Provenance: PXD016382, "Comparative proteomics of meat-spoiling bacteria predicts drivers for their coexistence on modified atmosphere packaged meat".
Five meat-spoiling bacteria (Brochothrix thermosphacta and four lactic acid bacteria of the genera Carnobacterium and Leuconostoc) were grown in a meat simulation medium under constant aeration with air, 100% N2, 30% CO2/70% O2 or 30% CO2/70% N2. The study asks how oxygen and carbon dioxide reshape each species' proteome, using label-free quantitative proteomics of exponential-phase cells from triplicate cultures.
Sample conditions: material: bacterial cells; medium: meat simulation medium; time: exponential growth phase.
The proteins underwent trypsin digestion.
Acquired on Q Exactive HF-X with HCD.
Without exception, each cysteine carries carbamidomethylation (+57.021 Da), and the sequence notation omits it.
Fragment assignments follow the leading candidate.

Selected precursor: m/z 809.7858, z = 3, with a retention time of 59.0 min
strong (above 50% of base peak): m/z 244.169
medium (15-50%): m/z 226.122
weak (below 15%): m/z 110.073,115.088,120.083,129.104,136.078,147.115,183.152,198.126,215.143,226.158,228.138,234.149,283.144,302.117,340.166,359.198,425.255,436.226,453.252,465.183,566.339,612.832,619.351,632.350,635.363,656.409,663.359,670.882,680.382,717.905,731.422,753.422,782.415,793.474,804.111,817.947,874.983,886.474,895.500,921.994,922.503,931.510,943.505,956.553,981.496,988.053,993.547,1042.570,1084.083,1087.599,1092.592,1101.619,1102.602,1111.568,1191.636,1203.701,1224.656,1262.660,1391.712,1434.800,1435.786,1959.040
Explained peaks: 110.073 = immonium H; 129.104 = y1-H2O; 147.115 = y1; 198.126 = a2; 226.122 = b2; 226.158 = y2-H2O; 228.138 = internal LN; 244.169 = y2; 283.144 = b3; 340.166 = b4; 359.198 = y3; 425.255 = a5; 436.226 = b5-NH3; 453.252 = b5; 566.339 = b6; 612.832 = y11^2; 656.409 = y6; 663.359 = b7-NH3; 670.882 = b13^2; 680.382 = b7; 717.905 = y13^2; 753.422 = y14^2; 793.474 = b8; 804.111 = p-NH3^3; 817.947 = y15^2; 886.474 = b17^2; 921.994 = b18^2; 922.503 = b18^2 isotope; 931.510 = y17^2; 956.553 = y9; 988.053 = y18^2; 993.547 = b10; 1084.083 = b21-NH3^2; 1087.599 = y10; 1092.592 = b21^2; 1101.619 = y21^2; 1203.701 = b12; 1224.656 = y11; 1434.800 = y13
Peptide matches:
#1 PQGGILNIEAPIHMSNVALLDPK (0.99)
Formula: C108H179N29O32S
Calculated monoisotopic mass: 2426.2992 Da
Precursor mass error: +15.0 ppm
Intensity explained: 78%
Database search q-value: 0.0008
From protein: Large ribosomal subunit protein uL24 (rplX, A0A1D2JVC5)
Position in protein: 52-74
Neutral mass: 2426.336 Da
Order not shown by the fragments: P1-Q2, P11-I12, S15-V17